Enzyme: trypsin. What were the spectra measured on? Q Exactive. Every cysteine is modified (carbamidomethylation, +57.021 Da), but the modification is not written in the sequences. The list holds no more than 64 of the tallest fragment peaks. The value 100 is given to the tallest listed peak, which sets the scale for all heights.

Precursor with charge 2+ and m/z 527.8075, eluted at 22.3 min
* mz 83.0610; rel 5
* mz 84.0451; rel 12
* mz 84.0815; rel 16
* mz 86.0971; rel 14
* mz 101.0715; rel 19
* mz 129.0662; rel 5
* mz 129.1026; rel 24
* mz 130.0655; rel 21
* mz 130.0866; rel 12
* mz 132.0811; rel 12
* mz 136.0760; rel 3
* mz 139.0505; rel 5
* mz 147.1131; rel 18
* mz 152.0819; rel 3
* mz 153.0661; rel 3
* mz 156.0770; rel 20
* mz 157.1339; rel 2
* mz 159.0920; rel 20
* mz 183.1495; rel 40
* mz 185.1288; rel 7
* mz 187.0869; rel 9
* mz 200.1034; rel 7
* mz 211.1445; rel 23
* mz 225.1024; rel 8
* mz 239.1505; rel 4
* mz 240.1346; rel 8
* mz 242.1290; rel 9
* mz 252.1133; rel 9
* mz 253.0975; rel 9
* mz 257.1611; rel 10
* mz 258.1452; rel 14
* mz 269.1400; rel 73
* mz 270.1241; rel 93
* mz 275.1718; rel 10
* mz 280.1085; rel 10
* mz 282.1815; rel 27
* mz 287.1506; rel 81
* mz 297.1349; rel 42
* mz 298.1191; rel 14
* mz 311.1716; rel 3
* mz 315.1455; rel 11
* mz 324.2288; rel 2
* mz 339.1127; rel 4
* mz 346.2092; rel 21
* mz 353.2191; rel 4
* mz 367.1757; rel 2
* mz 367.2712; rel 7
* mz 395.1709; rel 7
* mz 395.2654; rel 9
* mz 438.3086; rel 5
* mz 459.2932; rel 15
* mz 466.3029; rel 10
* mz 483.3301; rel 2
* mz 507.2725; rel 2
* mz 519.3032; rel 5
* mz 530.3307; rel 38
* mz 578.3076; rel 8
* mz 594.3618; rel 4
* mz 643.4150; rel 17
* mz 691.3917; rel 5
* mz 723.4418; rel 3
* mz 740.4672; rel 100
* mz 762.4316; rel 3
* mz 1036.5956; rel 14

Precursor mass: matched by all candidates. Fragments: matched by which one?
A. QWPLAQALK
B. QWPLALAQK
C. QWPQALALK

Final answer: B, QWPLALAQK.

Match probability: 0.99
Assigned peaks: [(740.47, "y7"), (287.15, "a2"), (297.13, "b2-H2O"), (183.15, "int. PL-CO"), (530.33, "y5"), (282.18, "int. PLA"), (129.10, "y1-H2O"), (211.14, "int. PL"), (346.21, "y3"), (159.09, "imm(W)"), (101.07, "a1"), (147.11, "y1"), (643.42, "y6"), (84.08, "imm(K-NH3)"), (459.29, "y4"), (258.15, "y2-NH3"), (298.12, "b2-NH3"), (86.10, "imm(L/I)"), (130.09, "y1-NH3"), (84.05, "imm(Q-NH3)"), (315.15, "b2"), (257.16, "y2-H2O"), (466.30, "int. PLALA"), (275.17, "y2"), (395.27, "int. PLAL"), (578.31, "b5-H2O"), (395.17, "b3-NH3"), (185.13, "int. LA"), (200.10, "int. AQ"), (691.39, "b6-H2O"), (594.36, "int. PLALAQ"), (723.44, "y7-NH3"), (762.43, "b7-H2O"), (157.13, "int. LA-CO"), (507.27, "b4-H2O")]